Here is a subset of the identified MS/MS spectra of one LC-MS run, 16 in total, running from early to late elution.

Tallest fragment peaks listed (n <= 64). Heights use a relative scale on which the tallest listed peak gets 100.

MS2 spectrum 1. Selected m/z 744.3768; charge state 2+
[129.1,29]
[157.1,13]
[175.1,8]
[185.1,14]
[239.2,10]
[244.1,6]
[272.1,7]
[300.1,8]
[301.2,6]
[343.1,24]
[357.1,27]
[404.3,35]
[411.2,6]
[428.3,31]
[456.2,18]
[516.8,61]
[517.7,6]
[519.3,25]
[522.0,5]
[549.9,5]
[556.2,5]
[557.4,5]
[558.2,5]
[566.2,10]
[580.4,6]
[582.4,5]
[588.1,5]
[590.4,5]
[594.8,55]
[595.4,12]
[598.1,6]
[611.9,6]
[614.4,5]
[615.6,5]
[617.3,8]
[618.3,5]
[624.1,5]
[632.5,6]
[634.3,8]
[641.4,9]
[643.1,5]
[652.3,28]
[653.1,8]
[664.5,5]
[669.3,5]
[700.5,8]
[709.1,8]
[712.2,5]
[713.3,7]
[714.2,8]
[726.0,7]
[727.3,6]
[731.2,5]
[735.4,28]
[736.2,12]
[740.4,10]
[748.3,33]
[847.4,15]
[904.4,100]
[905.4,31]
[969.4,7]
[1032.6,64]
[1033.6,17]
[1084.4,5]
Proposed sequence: ALDGVKGVNDDQTR
Confidence: very high
Identified fragments:
175.1 y1 +R
404.3 y3 +QT
519.3 y4 +D
634.3 y5 +D
748.3 y6 +N
847.4 y7 +V
904.4 y8 +G
1032.6 y9 +K
516.8 y9(2+)
594.8 y11(2+) +GV
652.3 y12(2+) +D
709.1 y13(2+) +L
185.1 b2 +AL
300.1 b3 +D
357.1 b4 +G
456.2 b5 +V
641.4 b7 +KG
740.4 b8 +V
969.4 b10 +ND
1084.4 b11 +D
617.3 y5-NH3
731.2 y6-NH3
272.1 a3
556.2 a6
157.1 y1-H2O or a2
566.2 b6-H2O or y10(2+)
735.4 parent-H2O(2+)
905.4 y8 isotope
1033.6 y9 isotope

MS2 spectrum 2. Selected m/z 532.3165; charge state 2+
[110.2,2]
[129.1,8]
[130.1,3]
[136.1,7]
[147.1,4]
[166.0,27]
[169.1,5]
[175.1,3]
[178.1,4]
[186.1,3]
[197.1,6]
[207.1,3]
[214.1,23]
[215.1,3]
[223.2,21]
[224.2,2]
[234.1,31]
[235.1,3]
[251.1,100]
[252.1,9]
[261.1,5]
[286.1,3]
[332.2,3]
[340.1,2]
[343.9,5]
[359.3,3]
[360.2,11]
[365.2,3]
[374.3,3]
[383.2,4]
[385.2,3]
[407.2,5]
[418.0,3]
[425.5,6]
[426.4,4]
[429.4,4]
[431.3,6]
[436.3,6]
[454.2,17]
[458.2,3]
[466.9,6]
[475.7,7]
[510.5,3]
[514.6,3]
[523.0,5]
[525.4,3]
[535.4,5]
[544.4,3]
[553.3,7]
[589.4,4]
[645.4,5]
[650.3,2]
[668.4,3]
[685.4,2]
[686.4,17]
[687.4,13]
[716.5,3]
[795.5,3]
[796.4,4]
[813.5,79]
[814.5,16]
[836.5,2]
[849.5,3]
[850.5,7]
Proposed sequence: LHPATLAVNK
Confidence: very high
Identified fragments:
147.1 y1 +K
261.1 y2 +N
360.2 y3 +V
431.3 y4 +A
544.4 y5 +L
645.4 y6 +T
716.5 y7 +A
813.5 y8 +P
251.1 b2 +LH
129.1 y1-H2O
795.5 y8-H2O
796.4 y8-NH3
686.4 b7-H2O
223.2 a2
110.2 imm H
814.5 y8 isotope

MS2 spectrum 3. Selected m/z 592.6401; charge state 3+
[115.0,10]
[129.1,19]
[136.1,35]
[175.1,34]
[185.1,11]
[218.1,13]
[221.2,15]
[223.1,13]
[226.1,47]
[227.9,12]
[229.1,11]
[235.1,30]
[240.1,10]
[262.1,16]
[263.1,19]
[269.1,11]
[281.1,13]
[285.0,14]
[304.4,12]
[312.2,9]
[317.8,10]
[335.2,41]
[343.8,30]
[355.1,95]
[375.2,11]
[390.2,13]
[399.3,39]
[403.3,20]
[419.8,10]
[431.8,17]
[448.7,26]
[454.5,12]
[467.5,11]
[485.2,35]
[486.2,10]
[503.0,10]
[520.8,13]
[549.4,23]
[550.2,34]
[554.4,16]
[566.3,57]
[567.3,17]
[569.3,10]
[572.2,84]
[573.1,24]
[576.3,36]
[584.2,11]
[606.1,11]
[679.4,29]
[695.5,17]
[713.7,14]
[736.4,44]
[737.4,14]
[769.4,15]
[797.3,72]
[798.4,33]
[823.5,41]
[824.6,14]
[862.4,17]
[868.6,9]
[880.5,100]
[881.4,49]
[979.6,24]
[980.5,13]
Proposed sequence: GRVGDSPQVGSGLYVER
Confidence: very high
Identified fragments:
175.1 y1 +R
403.3 y3 +VE
566.3 y4 +Y
679.4 y5 +L
736.4 y6 +G
823.5 y7 +S
880.5 y8 +G
979.6 y9 +V
485.2 b5
572.2 b6 +S
335.2 b7(2+) +P
797.3 b8 +Q
399.3 b8(2+)
448.7 b9(2+) +V
520.8 b11(2+) +GS
549.4 b12(2+) +G
606.1 b13(2+) +L
390.2 b8-H2O(2+)
554.4 y10(2+) or b6-H2O
136.1 imm Y
486.2 b5 isotope
567.3 y4 isotope
573.1 b6 isotope
737.4 y6 isotope
798.4 b8 isotope
824.6 y7 isotope
881.4 y8 isotope
980.5 y9 isotope

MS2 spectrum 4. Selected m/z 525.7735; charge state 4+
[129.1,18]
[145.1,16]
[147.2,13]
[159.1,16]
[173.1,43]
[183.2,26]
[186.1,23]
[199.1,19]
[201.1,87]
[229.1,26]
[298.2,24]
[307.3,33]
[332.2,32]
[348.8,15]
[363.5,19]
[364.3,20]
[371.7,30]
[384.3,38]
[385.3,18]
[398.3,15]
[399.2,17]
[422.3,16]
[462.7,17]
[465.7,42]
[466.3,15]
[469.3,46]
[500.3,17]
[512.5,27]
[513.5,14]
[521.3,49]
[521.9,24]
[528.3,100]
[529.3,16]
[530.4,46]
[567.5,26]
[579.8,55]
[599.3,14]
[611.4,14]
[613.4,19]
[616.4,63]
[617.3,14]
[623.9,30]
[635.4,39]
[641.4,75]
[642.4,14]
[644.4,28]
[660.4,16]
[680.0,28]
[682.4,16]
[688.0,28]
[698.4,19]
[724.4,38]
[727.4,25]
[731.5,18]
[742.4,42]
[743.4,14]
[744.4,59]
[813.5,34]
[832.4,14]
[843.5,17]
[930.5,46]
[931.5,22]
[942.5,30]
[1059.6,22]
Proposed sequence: LREELTAEVESVQFHNAK
Confidence: very high
Identified fragments:
147.2 y1 +K
332.2 y3 +NA
469.3 y4 +H
616.4 y5 +F
744.4 y6 +Q
843.5 y7 +V
422.3 y7(2+)
930.5 y8 +S
465.7 y8(2+)
1059.6 y9 +E
530.4 y9(2+)
579.8 y10(2+) +V
644.4 y11(2+) +E
680.0 y12(2+) +A
399.2 b3 +LRE
528.3 b4 +E
641.4 b5 +L
742.4 b6 +T
371.7 b6(2+)
813.5 b7 +A
942.5 b8 +E
129.1 y1-H2O
599.3 y5-NH3
727.4 y6-NH3
724.4 b6-H2O
512.5 b9-H2O(2+)
500.3 a4
613.4 a5
529.3 b4 isotope
617.3 y5 isotope
642.4 b5 isotope
743.4 b6 isotope
931.5 y8 isotope

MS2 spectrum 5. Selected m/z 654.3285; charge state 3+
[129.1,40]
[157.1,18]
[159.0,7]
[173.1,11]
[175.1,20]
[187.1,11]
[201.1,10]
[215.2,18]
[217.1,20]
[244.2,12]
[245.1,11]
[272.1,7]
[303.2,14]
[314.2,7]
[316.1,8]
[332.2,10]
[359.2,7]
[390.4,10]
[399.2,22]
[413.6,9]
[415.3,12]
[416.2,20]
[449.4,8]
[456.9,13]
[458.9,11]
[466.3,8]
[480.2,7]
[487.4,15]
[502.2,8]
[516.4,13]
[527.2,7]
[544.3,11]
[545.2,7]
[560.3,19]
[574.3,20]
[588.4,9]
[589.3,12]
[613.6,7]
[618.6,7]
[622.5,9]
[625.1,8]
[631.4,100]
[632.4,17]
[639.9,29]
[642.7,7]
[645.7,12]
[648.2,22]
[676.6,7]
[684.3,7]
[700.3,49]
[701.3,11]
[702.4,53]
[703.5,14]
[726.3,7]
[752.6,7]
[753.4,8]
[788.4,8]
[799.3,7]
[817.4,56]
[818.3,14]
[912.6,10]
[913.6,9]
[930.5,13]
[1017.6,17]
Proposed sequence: GVDDKGQPFSLDAGSAIQR
Confidence: very high
Identified fragments:
175.1 y1 +R
303.2 y2 +Q
416.2 y3 +I
487.4 y4 +A
574.3 y5 +S
631.4 y6 +G
316.1 y6(2+)
702.4 y7 +A
817.4 y8 +D
930.5 y9 +L
1017.6 y10 +S
157.1 b2 +GV
272.1 b3 +D
700.3 b7
516.4 b10(2+) +PFS
684.3 y7-H2O
799.3 y8-H2O
456.9 y9-H2O(2+)
129.1 a2
359.2 a4
244.2 a3 or y4(2+)
399.2 y3-NH3 or b8(2+)
632.4 y6 isotope
701.3 b7 isotope
703.5 y7 isotope
818.3 y8 isotope

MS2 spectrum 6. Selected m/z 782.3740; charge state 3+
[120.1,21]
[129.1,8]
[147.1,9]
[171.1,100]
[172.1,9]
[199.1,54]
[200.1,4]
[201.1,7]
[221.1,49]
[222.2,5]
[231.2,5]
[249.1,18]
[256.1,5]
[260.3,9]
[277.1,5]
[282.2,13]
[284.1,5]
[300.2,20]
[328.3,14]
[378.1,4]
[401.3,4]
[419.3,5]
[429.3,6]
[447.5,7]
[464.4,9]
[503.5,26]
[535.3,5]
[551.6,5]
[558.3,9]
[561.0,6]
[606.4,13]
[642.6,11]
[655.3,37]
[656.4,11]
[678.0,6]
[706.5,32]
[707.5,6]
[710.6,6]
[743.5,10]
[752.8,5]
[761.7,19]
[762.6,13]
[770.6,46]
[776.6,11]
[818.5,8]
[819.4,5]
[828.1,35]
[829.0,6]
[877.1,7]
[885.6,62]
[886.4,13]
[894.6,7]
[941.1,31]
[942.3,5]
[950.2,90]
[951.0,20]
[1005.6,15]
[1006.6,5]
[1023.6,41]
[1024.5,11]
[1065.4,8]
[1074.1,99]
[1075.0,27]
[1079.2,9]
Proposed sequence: VVTFEDDQGAYDQRDAAGFIK
Confidence: very high
Identified fragments:
147.1 y1 +K
260.3 y2 +I
464.4 y4 +GF
535.3 y5 +A
606.4 y6 +A
1005.6 y9 +QRD
503.5 y9(2+)
561.0 y10(2+) +D
642.6 y11(2+) +Y
678.0 y12(2+) +A
706.5 y13(2+) +G
770.6 y14(2+) +Q
828.1 y15(2+) +D
885.6 y16(2+) +D
950.2 y17(2+) +E
1023.6 y18(2+) +F
1074.1 y19(2+) +T
199.1 b2 +VV
300.2 b3 +T
129.1 y1-H2O
282.2 b3-H2O
429.3 b4-H2O
558.3 b5-H2O
171.1 a2
419.3 a4
941.1 y17-H2O(2+) or b17(2+)
776.6 parent-H2O(3+)
120.1 imm F
1006.6 y9 isotope

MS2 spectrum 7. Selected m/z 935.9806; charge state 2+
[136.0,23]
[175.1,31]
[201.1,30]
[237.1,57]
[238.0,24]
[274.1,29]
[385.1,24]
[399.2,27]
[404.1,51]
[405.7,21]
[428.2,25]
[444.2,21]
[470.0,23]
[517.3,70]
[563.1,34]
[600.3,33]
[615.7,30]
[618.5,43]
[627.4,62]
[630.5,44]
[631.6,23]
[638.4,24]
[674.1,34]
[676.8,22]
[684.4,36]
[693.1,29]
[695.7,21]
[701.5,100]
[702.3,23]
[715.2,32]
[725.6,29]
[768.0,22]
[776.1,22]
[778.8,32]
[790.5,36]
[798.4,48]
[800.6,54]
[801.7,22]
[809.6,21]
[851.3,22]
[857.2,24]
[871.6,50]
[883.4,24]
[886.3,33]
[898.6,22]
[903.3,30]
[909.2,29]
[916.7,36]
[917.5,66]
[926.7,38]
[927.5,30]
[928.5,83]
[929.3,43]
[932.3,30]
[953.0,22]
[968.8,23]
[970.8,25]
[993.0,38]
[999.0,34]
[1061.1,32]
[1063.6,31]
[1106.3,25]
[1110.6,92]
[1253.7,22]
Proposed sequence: AEGDTGSPEVQVAILTQR
Confidence: very high
Identified fragments:
175.1 y1 +R
404.1 y3 +TQ
517.3 y4 +L
630.5 y5 +I
701.5 y6 +A
800.6 y7 +V
928.5 y8 +Q
1253.7 y11 +PEV
627.4 y11(2+)
201.1 b2 +AE
715.2 b8
600.3 b7-H2O
618.5 b7 or y11-H2O(2+)
926.7 parent-H2O(2+)
631.6 y5 isotope
801.7 y7 isotope

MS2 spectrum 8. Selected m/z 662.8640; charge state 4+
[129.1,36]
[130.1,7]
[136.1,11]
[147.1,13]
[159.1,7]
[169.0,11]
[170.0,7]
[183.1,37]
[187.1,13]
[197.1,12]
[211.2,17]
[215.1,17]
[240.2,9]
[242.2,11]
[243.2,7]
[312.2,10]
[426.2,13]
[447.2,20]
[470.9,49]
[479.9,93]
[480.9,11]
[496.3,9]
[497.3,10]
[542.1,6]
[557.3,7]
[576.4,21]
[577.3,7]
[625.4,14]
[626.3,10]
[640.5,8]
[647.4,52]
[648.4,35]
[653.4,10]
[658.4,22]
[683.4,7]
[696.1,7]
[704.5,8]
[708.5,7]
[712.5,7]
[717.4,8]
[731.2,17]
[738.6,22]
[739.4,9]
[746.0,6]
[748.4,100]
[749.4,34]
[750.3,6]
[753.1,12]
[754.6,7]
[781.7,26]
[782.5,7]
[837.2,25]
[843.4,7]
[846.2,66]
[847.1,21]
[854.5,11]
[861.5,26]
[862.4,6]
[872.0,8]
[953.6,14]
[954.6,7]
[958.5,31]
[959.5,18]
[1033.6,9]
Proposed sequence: LKEGETPVVLKAPAAGEPLTAEGGWK
Confidence: very high
Identified fragments:
147.1 y1 +K
447.2 y4 +GGW
576.4 y5 +E
647.4 y6 +A
748.4 y7 +T
861.5 y8 +L
958.5 y9 +P
479.9 y9(2+)
242.2 b2 +LK
557.3 b5 +EGE
658.4 b6 +T
854.5 b8 +PV
953.6 b9 +V
717.4 b14(2+)
753.1 b15(2+) +A
781.7 b16(2+) +G
129.1 y1-H2O
843.4 y8-H2O
683.4 y14-H2O(2+)
708.5 b14-H2O(2+)
837.2 b17-H2O(2+)
846.2 b17(2+) or y25(3+)
159.1 imm W
577.3 y5 isotope
749.4 y7 isotope
862.4 y8 isotope
954.6 b9 isotope
959.5 y9 isotope

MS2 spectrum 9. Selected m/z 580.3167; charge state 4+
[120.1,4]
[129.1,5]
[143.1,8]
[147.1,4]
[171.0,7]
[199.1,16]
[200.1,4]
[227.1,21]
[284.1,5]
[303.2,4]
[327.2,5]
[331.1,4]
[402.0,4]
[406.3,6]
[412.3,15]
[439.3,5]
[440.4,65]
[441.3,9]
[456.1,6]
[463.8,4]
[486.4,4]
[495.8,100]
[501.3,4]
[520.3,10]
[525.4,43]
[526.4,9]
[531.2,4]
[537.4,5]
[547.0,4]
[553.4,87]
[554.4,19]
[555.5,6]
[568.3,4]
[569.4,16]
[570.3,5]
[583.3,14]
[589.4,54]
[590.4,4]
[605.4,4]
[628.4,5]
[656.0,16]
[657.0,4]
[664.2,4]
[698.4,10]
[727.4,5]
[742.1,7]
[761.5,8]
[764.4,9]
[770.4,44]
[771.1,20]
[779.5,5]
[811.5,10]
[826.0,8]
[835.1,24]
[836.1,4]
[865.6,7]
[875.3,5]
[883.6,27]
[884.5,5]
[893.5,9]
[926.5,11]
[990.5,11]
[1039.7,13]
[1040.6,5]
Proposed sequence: RLGLLPEGGDTAVLDLEEHRK
Confidence: very high
Identified fragments:
147.1 y1 +K
303.2 y2 +R
569.4 y4 +EH
698.4 y5 +E
811.5 y6 +L
406.3 y6(2+)
926.5 y7 +D
463.8 y7(2+)
1039.7 y8 +L
520.3 y8(2+)
605.4 y10(2+) +AV
656.0 y11(2+) +T
742.1 y13(2+) +GD
770.4 y14(2+) +G
835.1 y15(2+) +E
883.6 y16(2+) +P
589.4 y16(3+)
327.2 b3 +RLG
553.4 b5 +LL
779.5 b7 +PE
893.5 b9 +GG
826.0 y15-H2O(2+)
990.5 b10-H2O
495.8 b10-H2O(2+)
412.3 a4
525.4 a5
865.6 a9
440.4 y3 or b4
554.4 b5 isotope
570.3 y4 isotope
1040.6 y8 isotope

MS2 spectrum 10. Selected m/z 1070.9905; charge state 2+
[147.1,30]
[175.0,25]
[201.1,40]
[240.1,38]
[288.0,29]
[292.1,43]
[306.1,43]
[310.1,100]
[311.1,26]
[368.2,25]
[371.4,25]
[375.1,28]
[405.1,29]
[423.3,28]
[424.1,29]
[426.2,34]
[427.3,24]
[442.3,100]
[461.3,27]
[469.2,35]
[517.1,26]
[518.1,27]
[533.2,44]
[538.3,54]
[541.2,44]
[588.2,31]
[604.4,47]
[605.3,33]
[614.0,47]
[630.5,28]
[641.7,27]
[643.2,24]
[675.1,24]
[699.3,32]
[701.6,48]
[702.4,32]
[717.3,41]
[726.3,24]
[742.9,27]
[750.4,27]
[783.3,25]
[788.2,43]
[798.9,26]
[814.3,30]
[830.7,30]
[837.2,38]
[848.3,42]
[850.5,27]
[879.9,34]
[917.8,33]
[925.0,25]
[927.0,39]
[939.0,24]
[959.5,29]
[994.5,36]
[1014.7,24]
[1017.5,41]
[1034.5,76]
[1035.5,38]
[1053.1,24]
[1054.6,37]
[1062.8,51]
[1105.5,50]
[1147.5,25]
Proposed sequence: ISGM[+15.9949]TGTAATEAGEFYDIYK
Confidence: very high
Identified fragments:
147.1 y1 +K
310.1 y2 +Y
423.3 y3 +I
538.3 y4 +D
848.3 y6 +FY
1034.5 y8 +GE
1105.5 y9 +A
1014.7 y19(2+)
201.1 b2 +IS
405.1 b4 +GM[+15.9949]
292.1 y2-H2O
959.5 y7-H2O
240.1 b3-H2O
717.3 b8-H2O
1035.5 y8 isotope

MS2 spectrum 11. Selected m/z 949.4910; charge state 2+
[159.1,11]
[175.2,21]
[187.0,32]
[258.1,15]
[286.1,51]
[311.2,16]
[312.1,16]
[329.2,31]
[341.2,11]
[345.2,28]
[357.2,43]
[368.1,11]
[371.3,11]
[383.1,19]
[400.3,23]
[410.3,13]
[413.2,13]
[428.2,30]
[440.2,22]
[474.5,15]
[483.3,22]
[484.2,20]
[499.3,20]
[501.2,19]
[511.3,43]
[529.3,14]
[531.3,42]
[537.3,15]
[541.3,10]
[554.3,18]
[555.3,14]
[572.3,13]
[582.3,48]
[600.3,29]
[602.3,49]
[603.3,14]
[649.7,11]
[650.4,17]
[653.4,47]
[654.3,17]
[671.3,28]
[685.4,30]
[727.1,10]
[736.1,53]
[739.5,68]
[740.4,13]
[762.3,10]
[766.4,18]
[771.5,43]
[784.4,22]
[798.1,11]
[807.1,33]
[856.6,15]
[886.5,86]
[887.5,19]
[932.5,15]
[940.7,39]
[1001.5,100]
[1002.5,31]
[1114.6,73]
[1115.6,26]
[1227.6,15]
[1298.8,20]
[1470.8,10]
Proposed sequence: GEVAATAALLDFHAGEAVR
Confidence: very high
Identified fragments:
175.2 y1 +R
345.2 y3 +AV
531.3 y5 +GE
602.3 y6 +A
739.5 y7 +H
886.5 y8 +F
1001.5 y9 +D
1114.6 y10 +L
1227.6 y11 +L
1298.8 y12 +A
685.4 y13(2+) +A
1470.8 y14 +T
736.1 y14(2+)
771.5 y15(2+) +A
807.1 y16(2+) +A
856.6 y17(2+) +V
187.0 b2 +GE
286.1 b3 +V
357.2 b4 +A
428.2 b5 +A
529.3 b6 +T
600.3 b7 +A
671.3 b8 +A
784.4 b9 +L
727.1 y14-H2O(2+)
798.1 y16-H2O(2+)
410.3 b5-H2O
511.3 b6-H2O
582.3 b7-H2O
653.4 b8-H2O
766.4 b9-H2O
159.1 a2
258.1 a3
329.2 a4
400.3 a5
572.3 a7
501.2 y9(2+) or a6
940.7 parent-H2O(2+)
603.3 y6 isotope
654.3 b8-H2O isotope
740.4 y7 isotope
887.5 y8 isotope
1002.5 y9 isotope
1115.6 y10 isotope

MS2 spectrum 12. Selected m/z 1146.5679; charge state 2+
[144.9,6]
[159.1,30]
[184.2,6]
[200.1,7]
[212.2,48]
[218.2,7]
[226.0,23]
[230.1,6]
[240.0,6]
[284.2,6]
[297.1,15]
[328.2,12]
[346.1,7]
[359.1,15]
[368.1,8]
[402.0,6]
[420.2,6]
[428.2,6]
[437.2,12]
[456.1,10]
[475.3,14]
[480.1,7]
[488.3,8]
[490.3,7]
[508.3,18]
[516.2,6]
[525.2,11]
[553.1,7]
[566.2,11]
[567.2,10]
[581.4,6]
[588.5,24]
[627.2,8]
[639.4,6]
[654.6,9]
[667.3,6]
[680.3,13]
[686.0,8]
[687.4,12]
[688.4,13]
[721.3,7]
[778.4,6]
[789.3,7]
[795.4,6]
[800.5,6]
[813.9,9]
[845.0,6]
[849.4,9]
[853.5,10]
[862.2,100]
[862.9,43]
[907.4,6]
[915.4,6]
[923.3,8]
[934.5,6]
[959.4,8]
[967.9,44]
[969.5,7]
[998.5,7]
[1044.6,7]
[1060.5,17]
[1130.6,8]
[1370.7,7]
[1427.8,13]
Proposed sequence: DGWPNPQAGPAASGADIVLEQAK
Confidence: very high
Identified fragments:
218.2 y2 +AK
346.1 y3 +Q
475.3 y4 +E
588.5 y5 +L
687.4 y6 +V
800.5 y7 +I
915.4 y8 +D
1130.6 y11 +SGA
566.2 y11(2+)
813.9 y17(2+)
862.2 y18(2+) +P
967.9 y20(2+) +PN
1060.5 y21(2+) +W
359.1 b3 +DGW
456.1 b4 +P
667.3 b6 +NP
795.4 b7 +Q
923.3 b9 +AG
200.1 y2-H2O
328.2 y3-H2O
969.5 y9-NH3
553.1 b5-NH3
778.4 b7-NH3
849.4 b8-NH3
428.2 a4
639.4 a6
159.1 imm W

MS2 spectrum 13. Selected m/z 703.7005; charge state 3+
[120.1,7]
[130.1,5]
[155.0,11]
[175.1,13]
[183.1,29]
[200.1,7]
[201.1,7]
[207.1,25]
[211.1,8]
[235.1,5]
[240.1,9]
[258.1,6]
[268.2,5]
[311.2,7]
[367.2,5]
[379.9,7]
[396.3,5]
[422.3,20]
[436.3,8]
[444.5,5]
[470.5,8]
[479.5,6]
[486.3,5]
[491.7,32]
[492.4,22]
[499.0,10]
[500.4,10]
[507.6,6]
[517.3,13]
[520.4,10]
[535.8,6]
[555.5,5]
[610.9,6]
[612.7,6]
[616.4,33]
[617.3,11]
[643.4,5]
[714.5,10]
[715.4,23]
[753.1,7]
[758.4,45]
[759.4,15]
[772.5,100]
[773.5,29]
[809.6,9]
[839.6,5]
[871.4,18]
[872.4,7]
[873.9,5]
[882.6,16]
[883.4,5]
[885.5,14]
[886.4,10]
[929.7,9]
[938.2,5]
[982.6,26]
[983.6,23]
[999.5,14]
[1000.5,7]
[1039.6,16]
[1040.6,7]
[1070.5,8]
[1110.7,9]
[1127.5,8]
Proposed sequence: ANRDWDIQAGPIGVVNLDR
Confidence: very high
Identified fragments:
175.1 y1 +R
517.3 y4 +NLD
616.4 y5 +V
715.4 y6 +V
772.5 y7 +G
885.5 y8 +I
982.6 y9 +P
491.7 y9(2+)
1039.6 y10 +G
520.4 y10(2+)
1110.7 y11 +A
643.4 b5
758.4 b6 +D
871.4 b7 +I
436.3 b7(2+)
999.5 b8 +Q
500.4 b8(2+)
1070.5 b9 +A
535.8 b9(2+)
1127.5 b10 +G
610.9 y12-H2O(2+)
617.3 y5 isotope
759.4 b6 isotope
773.5 y7 isotope
872.4 b7 isotope
886.4 y8 isotope
1000.5 b8 isotope
1040.6 y10 isotope

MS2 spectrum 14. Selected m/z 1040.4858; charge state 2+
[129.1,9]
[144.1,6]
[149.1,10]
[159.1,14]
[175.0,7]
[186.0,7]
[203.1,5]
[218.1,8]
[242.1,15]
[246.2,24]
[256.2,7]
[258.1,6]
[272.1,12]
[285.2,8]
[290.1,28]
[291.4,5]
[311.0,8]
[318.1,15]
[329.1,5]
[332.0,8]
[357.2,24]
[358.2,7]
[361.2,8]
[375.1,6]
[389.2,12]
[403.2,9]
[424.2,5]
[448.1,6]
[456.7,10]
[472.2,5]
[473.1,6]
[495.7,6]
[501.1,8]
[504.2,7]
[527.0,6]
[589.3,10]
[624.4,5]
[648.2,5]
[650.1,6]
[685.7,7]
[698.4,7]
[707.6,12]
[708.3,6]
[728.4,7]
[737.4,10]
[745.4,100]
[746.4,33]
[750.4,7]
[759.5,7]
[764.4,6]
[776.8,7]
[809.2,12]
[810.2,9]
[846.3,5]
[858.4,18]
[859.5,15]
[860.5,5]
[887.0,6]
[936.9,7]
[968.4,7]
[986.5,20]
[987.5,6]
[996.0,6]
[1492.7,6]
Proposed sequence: WMAEAGYEGVQIPTWDAR
Confidence: very high
Identified fragments:
246.2 y2 +AR
745.4 y6
858.4 y7 +I
986.5 y8 +Q
318.1 b2 +WM
389.2 b3 +A
589.3 b5 +EA
809.2 b7 +GY
728.4 y6-NH3
968.4 y8-H2O
737.4 y13-H2O(2+)
290.1 a2
746.4 y6 isotope
987.5 y8 isotope

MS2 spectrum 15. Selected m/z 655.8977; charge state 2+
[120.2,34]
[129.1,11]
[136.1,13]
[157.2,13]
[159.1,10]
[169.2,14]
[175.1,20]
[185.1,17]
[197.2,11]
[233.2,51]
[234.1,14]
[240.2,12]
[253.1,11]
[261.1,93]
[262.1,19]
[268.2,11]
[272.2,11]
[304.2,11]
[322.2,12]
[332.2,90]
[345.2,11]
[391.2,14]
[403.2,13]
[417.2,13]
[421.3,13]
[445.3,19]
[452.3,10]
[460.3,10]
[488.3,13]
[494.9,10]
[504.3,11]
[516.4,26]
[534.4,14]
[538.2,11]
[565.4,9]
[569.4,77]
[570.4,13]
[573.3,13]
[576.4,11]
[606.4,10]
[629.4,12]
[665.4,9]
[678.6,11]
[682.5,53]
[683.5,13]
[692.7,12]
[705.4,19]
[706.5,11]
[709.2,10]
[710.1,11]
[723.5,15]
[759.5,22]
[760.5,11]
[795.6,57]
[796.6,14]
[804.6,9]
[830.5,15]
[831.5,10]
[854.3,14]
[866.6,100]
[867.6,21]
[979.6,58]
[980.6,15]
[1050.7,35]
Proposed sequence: M[+15.9949]LAIAILPVTPR
Confidence: very high
Identified fragments:
175.1 y1 +R
272.2 y2 +P
569.4 y5 +PVT
682.5 y6 +L
795.6 y7 +I
866.6 y8 +A
979.6 y9 +I
1050.7 y10 +A
261.1 b2 +M[+15.9949]L
332.2 b3 +A
445.3 b4 +I
516.4 b5 +A
629.4 b6 +I
157.2 y1-H2O
665.4 y6-NH3
120.2 a1
233.2 a2
304.2 a3
417.2 a4
488.3 a5
570.4 y5 isotope
683.5 y6 isotope
796.6 y7 isotope
867.6 y8 isotope
980.6 y9 isotope

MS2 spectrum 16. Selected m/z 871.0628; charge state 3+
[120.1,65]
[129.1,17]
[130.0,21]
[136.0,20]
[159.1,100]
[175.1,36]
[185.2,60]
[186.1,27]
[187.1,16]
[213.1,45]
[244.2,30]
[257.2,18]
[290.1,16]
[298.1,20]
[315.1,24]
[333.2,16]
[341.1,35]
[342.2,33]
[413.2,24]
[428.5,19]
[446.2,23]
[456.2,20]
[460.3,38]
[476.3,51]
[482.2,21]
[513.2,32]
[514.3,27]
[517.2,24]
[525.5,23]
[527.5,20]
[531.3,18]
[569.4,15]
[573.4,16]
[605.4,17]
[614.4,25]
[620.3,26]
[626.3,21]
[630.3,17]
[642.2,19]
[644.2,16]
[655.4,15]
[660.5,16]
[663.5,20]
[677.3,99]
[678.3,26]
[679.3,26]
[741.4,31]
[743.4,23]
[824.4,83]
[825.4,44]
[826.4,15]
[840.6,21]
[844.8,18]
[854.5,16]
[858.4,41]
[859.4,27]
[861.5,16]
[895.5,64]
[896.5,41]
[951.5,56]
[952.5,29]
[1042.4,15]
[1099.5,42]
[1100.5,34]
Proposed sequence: VIEAC[+57.0215]GLDPNEWQGFAFGC[+57.0215]GIDR
Confidence: very high
Identified fragments:
175.1 y1 +R
290.1 y2 +D
460.3 y4 +GI
620.3 y5 +C[+57.0215]
677.3 y6 +G
824.4 y7 +F
895.5 y8 +A
1042.4 y9 +F
1099.5 y10 +G
614.4 y11(2+) +Q
213.1 b2 +VI
413.2 b4 +EA
573.4 b5 +C[+57.0215]
630.3 b6 +G
743.4 b7 +L
858.4 b8 +D
605.4 y11-H2O(2+)
185.2 a2
120.1 imm F
159.1 imm W
678.3 y6 isotope
825.4 y7 isotope
859.4 b8 isotope
896.5 y8 isotope
1100.5 y10 isotope

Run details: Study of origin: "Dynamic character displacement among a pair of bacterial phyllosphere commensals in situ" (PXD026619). Species listed for the study: Rhizobium sp. Leaf68 and Sphingomonas sp. Leaf257. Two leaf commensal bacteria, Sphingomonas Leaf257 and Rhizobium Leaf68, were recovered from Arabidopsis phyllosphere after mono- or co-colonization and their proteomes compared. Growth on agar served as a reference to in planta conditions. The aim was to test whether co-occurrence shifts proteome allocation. Digestion: trypsin. How were the spectra acquired? On Orbitrap Fusion, using HCD. MS2 resolution: low (0.5 m/z tolerance).